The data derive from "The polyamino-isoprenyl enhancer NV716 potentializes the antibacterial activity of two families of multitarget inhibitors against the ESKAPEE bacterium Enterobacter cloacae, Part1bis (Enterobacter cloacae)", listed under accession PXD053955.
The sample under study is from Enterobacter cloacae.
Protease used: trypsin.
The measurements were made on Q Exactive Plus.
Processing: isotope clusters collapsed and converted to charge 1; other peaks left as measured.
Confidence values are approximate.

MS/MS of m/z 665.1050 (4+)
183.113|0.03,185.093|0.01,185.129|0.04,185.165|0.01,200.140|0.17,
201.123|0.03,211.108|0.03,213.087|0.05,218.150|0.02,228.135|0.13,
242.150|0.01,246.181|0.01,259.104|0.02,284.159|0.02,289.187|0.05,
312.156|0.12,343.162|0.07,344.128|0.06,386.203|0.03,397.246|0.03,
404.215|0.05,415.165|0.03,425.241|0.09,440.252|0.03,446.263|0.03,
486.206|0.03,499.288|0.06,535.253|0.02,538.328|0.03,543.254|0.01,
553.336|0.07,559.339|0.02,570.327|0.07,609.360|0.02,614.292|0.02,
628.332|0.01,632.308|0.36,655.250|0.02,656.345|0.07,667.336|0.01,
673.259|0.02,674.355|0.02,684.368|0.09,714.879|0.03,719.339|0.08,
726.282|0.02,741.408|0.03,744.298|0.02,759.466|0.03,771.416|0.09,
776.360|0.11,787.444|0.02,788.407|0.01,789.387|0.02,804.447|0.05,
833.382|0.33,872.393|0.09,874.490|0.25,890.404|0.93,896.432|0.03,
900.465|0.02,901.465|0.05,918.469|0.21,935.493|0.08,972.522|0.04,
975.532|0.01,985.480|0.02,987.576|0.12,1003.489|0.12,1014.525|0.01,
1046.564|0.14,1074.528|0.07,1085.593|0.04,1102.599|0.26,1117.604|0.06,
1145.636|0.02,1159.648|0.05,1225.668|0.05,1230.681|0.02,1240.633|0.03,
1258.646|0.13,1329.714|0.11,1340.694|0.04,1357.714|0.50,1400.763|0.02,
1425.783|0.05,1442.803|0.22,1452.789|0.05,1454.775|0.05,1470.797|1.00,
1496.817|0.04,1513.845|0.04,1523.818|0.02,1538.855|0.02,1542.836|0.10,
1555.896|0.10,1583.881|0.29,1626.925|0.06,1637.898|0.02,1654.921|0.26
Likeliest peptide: KGAELANSFKPDVIIALGGGSPMDAAK - 0.99
PTMs: none | Elemental formula: C117H193N31O37S | Intensity explained: 76% | Backbone bonds with an ion: 20 of 26 | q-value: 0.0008 | Observed mass: 2656.391 Da | Order not shown by the fragments: K1-E4, S8-F9, P11-D12, A26-K27
Fragment annotation: y2 = 218.150, y3 = 289.187, y4 = 404.215, y5 = 535.253, y6 = 632.308, y7 = 719.339, y8 = 776.360, y9 = 833.382, y10 = 890.404, y11 = 1003.489, y12 = 1074.528, b4 = 386.203, b5 = 499.288, b6 = 570.327, b7 = 684.368, b9 = 918.469, b10 = 1046.564, b12 = 1258.646, b13 = 1357.714, b14 = 1470.797, b15 = 1583.881, b16 = 1654.921, y2-H2O = 200.140, y2-NH3 = 201.123, y6-H2O = 614.292, y10-H2O = 872.393, y11-H2O = 985.480, y19-NH3++ = 935.493, b4-NH3++ = 185.093, b7-NH3 = 667.336, b9-H2O = 900.465, b12-H2O = 1240.633, b13-NH3 = 1340.694, b14-H2O = 1452.789, b16-NH3 = 1637.898, a13 = 1329.714, a14 = 1442.803, a15 = 1555.896, a16 = 1626.925, internal LA = 185.129, internal PD = 213.087, internal LGG = 228.135, internal ALG = 242.150, internal GGGS = 259.104, internal PDV = 312.156, internal PMD = 344.128, internal PMDA = 415.165, internal PDVI = 425.241, internal KPDV = 440.252, internal PMDAA = 486.206, internal PDVII = 538.328, internal PDVIIA = 609.360